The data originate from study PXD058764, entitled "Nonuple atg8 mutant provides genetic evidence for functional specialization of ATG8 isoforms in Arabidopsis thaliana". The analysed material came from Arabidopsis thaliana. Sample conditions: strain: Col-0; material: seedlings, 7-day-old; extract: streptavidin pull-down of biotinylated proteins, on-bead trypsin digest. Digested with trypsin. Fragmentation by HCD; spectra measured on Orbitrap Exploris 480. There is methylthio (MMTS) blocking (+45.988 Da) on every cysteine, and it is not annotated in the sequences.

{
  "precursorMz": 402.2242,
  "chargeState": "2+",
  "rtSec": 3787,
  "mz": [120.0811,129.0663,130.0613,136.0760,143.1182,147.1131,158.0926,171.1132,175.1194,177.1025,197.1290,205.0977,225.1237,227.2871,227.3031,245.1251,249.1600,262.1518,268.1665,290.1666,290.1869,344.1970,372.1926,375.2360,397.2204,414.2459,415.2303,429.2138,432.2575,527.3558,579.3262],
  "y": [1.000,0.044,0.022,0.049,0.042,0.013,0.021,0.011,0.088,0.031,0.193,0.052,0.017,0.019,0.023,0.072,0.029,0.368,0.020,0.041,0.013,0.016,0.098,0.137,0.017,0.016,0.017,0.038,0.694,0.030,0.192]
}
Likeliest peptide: (-18.01)-EIFGISR
ID confidence: 75%
Close rivals: something unlisted, 25%
Explained peaks: y1 (175.1194), y2 (262.1518), y3 (375.2360), y4 (432.2575), y5 (579.3262), y5++ (290.1666), b2 (225.1237), b3 (372.1926), b4 (429.2138), y1-NH3 (158.0926), y2-NH3 (245.1251), y4-H2O (414.2459), y4-NH3 (415.2303), a2 (197.1290), a3 (344.1970), GI-CO internal (143.1182), GI internal (171.1132), FG-CO internal (177.1025), FG internal (205.0977), imm. F (120.0811)